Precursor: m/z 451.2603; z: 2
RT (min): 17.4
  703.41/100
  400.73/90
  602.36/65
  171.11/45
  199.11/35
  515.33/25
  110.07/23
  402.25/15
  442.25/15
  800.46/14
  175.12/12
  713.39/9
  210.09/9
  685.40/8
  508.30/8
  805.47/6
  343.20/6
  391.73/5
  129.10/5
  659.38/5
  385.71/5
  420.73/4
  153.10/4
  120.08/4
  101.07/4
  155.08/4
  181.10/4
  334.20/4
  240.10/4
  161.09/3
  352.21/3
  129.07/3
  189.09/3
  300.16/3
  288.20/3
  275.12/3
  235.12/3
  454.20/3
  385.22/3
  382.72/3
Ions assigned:
- internal-TS-CO, 161.09
- a2, 171.11
- y1, 175.12
- b2-H2O, 181.10
- internal-TS, 189.09
- b2, 199.11
- y2, 288.20
- b3, 300.16
- y6-H2O(2+), 343.20
- y6(2+), 352.21
- y3-NH3, 385.22
- y7-H2O(2+), 391.73
- y7(2+), 400.73
- y3, 402.25
- prec-H2O(2+), 442.25
- y4, 515.33
- y5, 602.36
- y6-H2O, 685.40
- y6, 703.41
- y7, 800.46
Possible peptides:
- TPTSLNIR - 99%
Elemental formula: C38H68N12O13; Mass error: +3.5 ppm; Share of listed intensity explained: 80%; Bond coverage: 7 of 7; Protein: Zinc finger protein 548 (ZNF548, Q8NEK5); Protein's organism: Homo sapiens; Neutral mass: 900.506 Da; Stretches of unproven order: none

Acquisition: Sample: Homo sapiens. The sample: strain: U2OS; material: cells; method: Q Exactive HF; fraction: F5. Peptides were generated by digestion with trypsin. Fragmentation was carried out by HCD.